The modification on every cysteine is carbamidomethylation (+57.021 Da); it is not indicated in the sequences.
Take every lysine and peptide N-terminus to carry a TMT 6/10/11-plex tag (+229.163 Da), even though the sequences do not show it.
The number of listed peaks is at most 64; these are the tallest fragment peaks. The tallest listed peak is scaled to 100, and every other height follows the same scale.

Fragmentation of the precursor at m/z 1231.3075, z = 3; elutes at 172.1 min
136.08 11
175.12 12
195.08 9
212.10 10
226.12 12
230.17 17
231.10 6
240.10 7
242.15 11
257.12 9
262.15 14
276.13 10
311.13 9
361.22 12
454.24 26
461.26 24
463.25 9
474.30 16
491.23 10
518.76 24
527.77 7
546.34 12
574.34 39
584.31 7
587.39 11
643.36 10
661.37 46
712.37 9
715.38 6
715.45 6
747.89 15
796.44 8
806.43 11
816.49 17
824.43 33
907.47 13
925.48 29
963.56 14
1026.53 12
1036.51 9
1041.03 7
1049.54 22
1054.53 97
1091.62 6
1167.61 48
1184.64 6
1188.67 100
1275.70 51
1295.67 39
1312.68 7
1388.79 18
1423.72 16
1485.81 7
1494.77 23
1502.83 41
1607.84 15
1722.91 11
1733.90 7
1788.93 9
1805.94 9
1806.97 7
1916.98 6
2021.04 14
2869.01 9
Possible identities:
#1 SGSISYTELQQALSQM[Oxidation]GYNLSPQFTQLLVSR, high, 90%
Mods: oxidation on M16; Molecular formula: C159[13C]4H260N41[15N]O53S; Theoretical neutral mass: 3690.8766 Da; Matched intensity: 81%; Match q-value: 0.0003; Protein: Peflin (PEF1, Q9UBV8); Organism: Homo sapiens; Residues the ladder does not order: S1-S3, S14-M16, G17-Y18
Interpreted peaks:
136.08 11 imm. Y
175.12 12 y1
195.08 9 unassigned
212.10 10 unassigned
226.12 12 internal-PQ
230.17 17 tag ion
231.10 6 internal-TE
240.10 7 unassigned
242.15 11 internal-LQ
257.12 9 internal-QQ
262.15 14 y2
276.13 10 internal-QF
311.13 9 unassigned
361.22 12 y3
454.24 26 unassigned
461.26 24 b3
463.25 9 unassigned
474.30 16 y4
491.23 10 unassigned
518.76 24 unassigned
527.77 7 unassigned
546.34 12 a4
574.34 39 b4
584.31 7 unassigned
587.39 11 y5
643.36 10 b5-H2O
661.37 46 b5
712.37 9 unassigned
715.38 6 internal-PQFTQL
715.45 6 y6
747.89 15 unassigned
796.44 8 a6
806.43 11 b6-H2O
816.49 17 y7
824.43 33 b6
907.47 13 b7-H2O
925.48 29 b7
963.56 14 y8
1026.53 12 a8
1036.51 9 b8-H2O
1041.03 7 unassigned
1049.54 22 unassigned
1054.53 97 b8
1091.62 6 y9
1167.61 48 b9
1184.64 6 unassigned
1188.67 100 y10
1275.70 51 y11
1295.67 39 b10
1312.68 7 unassigned
1388.79 18 y12
1423.72 16 b11
1485.81 7 y13-NH3
1494.77 23 b12
1502.83 41 y13
1607.84 15 b13
1722.91 11 y15
1733.90 7 unassigned
1788.93 9 unassigned
1805.94 9 y16-CH4SO
1806.97 7 unassigned
1916.98 6 unassigned
2021.04 14 y18-CH4SO
2869.01 9 unassigned

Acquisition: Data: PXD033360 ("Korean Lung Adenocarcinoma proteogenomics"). Taxon: Homo sapiens. Sample details: material: lung tissue; clinical group: never-smoker lung adenocarcinoma without EGFR or ALK alteration; extract: tryptic peptides, high-pH reversed-phase fraction, global proteome; fraction: 14. The digesting enzyme was trypsin. Peptides were fragmented with HCD and the spectra were recorded on Q Exactive.